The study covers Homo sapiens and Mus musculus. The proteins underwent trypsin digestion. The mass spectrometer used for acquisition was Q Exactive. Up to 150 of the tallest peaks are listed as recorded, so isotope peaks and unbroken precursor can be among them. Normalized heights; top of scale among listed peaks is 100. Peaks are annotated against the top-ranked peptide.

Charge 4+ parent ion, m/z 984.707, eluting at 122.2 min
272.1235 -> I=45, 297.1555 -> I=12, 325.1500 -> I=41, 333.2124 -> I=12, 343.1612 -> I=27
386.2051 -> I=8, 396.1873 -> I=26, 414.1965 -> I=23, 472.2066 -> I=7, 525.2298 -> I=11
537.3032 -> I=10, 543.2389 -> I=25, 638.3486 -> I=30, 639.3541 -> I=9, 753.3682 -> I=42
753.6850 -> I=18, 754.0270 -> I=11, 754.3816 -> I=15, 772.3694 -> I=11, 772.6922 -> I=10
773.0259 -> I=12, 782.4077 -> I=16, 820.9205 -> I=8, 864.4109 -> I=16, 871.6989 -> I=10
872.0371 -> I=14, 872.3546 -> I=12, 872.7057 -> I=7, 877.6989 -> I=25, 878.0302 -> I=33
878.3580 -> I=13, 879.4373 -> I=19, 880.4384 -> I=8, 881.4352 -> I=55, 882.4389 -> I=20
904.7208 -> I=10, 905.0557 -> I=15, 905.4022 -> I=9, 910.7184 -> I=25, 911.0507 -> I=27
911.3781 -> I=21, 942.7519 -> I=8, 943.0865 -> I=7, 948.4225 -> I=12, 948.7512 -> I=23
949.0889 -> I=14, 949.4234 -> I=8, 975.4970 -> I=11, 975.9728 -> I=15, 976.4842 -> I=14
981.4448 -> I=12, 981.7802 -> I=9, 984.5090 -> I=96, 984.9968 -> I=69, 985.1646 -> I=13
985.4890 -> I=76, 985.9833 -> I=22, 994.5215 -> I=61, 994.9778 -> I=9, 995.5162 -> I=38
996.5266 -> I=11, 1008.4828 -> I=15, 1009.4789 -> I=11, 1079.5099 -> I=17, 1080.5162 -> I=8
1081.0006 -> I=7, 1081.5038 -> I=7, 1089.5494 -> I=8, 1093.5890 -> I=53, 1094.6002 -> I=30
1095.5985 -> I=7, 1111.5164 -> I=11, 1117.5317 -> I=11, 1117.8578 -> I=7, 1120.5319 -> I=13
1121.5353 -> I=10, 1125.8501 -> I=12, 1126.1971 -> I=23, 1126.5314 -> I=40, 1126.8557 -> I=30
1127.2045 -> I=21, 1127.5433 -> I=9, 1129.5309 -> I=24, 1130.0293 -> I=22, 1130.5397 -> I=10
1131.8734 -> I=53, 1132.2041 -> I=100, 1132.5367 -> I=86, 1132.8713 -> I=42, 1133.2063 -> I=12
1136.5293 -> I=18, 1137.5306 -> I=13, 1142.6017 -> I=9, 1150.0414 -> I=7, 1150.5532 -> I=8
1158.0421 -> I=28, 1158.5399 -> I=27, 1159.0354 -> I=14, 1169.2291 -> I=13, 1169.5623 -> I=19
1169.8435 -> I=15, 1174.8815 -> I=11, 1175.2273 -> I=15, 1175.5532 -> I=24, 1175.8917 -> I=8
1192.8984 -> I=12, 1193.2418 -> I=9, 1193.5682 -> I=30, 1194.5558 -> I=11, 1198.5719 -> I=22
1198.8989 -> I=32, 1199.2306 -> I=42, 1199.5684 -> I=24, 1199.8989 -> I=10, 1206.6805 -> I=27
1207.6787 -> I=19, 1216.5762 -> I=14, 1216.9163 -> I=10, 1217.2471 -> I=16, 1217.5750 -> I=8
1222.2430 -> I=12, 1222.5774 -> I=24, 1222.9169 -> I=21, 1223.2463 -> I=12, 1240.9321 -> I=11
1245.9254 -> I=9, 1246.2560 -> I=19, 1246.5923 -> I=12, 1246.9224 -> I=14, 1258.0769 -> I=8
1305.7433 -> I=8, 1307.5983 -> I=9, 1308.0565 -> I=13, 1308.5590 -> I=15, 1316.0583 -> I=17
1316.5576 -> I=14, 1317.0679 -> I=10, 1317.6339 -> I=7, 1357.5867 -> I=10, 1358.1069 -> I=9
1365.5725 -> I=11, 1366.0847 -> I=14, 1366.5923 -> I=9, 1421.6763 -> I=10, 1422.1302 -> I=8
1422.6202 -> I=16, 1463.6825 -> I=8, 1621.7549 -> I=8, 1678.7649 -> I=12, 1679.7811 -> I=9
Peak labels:
mz,ion
333.2124,y3
537.3032,y5
638.3486,y6
753.3682,y7
881.4352,y8
994.5215,y9
1093.5890,y10
1206.6805,y11
1305.7433,y12
994.9778,y18++
1081.0006,y20++
1129.5309,y21++
1158.0421,y22++
1258.0769,y24++
1131.8734,y32+++
1174.8815,y33+++
1198.5719,y34+++
1222.2430,y35+++
1245.9254,y36+++
272.1235,b3
343.1612,b4
414.1965,b5
543.2389,b6
1136.5293,b11
1193.5682,b12
1421.6763,b14
1621.7549,b16
1678.7649,b17
1316.0583,b26++
1365.5725,b27++
1422.1302,b28++
864.4109,y8-NH3
1120.5319,y21-H2O++
325.1500,b4-H2O
396.1873,b5-H2O
525.2298,b6-H2O
386.2051,a5
639.3541,y6 isotope
882.4389,y8 isotope
995.5162,y9 isotope
996.5266,y9 2nd isotope
1081.5038,y20++ isotope
1094.6002,y10 isotope
1095.5985,y10 2nd isotope
1130.0293,y21++ isotope
1130.5397,y21++ 2nd isotope
1132.2041,y32+++ isotope
1132.5367,y32+++ 2nd isotope
1132.8713,y32+++ 3rd isotope
1137.5306,b11 isotope
1158.5399,y22++ isotope
1159.0354,y22++ 2nd isotope
1198.8989,y34+++ isotope
1199.2306,y34+++ 2nd isotope
1199.5684,y34+++ 3rd isotope
1207.6787,y11 isotope
1222.5774,y35+++ isotope
1222.9169,y35+++ 2nd isotope
1223.2463,y35+++ 3rd isotope
1246.2560,y36+++ isotope
1246.5923,y36+++ 2nd isotope
1246.9224,y36+++ 3rd isotope
1316.5576,b26++ isotope
1317.0679,b26++ 2nd isotope
1366.0847,b27++ isotope
1366.5923,b27++ 2nd isotope
1422.6202,b28++ isotope
1679.7811,b17 isotope
Likeliest peptide: EAAAAEPPRENGLDEAGPGDETTGQEVIVIQDTGFSVK + a calcium ion in place of two protons (+37.947 Da) (site open) 0.90
From protein: Clustered mitochondria protein homolog (CLUH, O75153)
Position in protein: 14-51
Taxon: Homo sapiens
Measured neutral mass: 3934.799 Da